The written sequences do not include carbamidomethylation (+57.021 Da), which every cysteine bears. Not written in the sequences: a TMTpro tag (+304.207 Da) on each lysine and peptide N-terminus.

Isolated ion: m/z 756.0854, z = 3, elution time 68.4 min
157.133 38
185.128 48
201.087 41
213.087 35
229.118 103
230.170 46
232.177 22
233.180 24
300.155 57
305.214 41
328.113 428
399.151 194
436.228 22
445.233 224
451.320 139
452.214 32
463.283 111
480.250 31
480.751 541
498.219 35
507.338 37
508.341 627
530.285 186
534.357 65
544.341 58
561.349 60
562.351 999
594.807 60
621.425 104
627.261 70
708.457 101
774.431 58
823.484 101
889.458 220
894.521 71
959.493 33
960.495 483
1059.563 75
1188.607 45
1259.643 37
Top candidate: GTVPDDAVEALADSLGK - near certain, 99%
Modified residues: only the fixed ones
Molecular formula: C86[13C]14H166N20[15N]4O34
Calculated monoisotopic mass: 2265.2349 Da
Precursor mass error: -0.2 ppm
Explained intensity: 77%
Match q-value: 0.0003
Protein: Calpastatin (CAST, P20810)
Position in protein: 427-443
Species: Homo sapiens
Interpreted peaks:
* 451.320 = y1
* 508.341 = y2
* 621.425 = y3
* 708.457 = y4
* 823.484 = y5
* 894.521 = y6
* 463.283 = b2
* 562.351 = b3
* 774.431 = b5
* 889.458 = b6
* 960.495 = b7
* 1059.563 = b8
* 1188.607 = b9
* 1259.643 = b10
* 544.341 = b3-H2O
* 534.357 = a3
* 157.133 = int AL-CO
* 185.128 = int AL
* 201.087 = int EA
* 213.087 = int PD
* 229.118 = int VE
* 300.155 = int AVE
* 328.113 = int PDD
* 399.151 = int PDDA
* 498.219 = int PDDAV
* 627.261 = int PDDAVE
* 305.214 = intact tag

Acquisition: Derived from Homo sapiens. The sample: strain: HEK293; material: cells; fraction: 8. Proteins were proteolysed with trypsin. MS/MS on Q Exactive, fragmentation by HCD.